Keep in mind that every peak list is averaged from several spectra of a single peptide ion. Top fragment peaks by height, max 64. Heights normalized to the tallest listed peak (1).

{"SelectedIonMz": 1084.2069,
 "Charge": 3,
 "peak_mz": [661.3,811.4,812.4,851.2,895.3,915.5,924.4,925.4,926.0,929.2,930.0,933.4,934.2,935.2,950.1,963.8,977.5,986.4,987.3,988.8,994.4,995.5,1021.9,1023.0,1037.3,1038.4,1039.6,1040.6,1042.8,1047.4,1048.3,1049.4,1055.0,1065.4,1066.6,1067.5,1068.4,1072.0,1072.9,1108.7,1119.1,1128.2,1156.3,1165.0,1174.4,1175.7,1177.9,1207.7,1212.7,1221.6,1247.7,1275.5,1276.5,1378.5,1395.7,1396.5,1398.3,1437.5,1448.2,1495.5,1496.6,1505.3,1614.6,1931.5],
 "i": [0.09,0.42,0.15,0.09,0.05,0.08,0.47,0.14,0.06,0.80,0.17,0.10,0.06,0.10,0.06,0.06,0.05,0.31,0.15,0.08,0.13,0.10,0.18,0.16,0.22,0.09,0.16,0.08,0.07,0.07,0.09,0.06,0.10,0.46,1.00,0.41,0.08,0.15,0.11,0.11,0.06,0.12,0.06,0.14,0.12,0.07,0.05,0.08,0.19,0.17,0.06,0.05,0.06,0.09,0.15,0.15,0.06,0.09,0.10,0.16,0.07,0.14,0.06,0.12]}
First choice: C(cam)QGGNNAGHTIVANGVTYDFHILPSGLVNPK, highly likely
Chemical formula: C142H220N42O44S
Calculated monoisotopic mass: 3249.5989 Da
Bonds covered: 12 of 30
Taxon: Schizosaccharomyces pombe
Residues whose order the peaks leave open: C1-G4, N5-A7, G8-H9, T10-V12, G15-V16, T17-D19, P24-K31
Peak annotations:
- y12 2+, 661.3
- y8, 811.4
- y8 isotope, 812.4
- y15 2+, 851.2
- y9, 924.4
- y9 isotope, 925.4
- y17 2+, 929.2
- y27 3+, 950.1
- y18 2+, 986.4
- y19 2+, 1021.9
- y10, 1037.3
- y10 isotope, 1038.4
- y11, 1174.4
- y22 2+, 1177.9
- y24 2+, 1275.5

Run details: Biological source: Schizosaccharomyces pombe. The peptide ions were fragmented by CID. Low-resolution MS/MS; allow 0.5 m/z on fragment masses.